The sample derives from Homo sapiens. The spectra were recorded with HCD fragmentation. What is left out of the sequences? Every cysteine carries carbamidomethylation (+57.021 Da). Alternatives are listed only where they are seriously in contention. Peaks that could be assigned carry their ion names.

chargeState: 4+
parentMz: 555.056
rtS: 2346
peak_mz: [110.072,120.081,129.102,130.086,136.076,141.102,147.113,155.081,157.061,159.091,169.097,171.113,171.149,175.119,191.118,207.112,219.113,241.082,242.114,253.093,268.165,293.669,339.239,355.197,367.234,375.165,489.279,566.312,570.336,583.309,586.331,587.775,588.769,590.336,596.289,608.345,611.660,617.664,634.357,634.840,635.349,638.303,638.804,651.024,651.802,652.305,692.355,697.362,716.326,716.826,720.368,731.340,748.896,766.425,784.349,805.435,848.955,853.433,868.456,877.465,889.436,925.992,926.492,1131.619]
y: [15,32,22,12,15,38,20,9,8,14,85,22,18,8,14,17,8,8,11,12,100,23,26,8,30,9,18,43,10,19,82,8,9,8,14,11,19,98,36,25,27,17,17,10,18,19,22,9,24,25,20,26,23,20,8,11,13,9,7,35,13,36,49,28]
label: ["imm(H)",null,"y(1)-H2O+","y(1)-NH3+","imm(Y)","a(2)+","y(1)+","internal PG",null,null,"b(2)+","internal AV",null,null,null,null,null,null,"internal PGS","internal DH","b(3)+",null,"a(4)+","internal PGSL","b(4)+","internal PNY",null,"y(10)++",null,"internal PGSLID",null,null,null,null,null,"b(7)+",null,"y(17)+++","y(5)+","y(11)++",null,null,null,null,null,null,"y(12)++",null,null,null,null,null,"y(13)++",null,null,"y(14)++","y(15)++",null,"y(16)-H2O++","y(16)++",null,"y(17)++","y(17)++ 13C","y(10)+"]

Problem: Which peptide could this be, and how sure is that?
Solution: {"PAVVPGSLIDHPSGQKPNYIK": "99%"}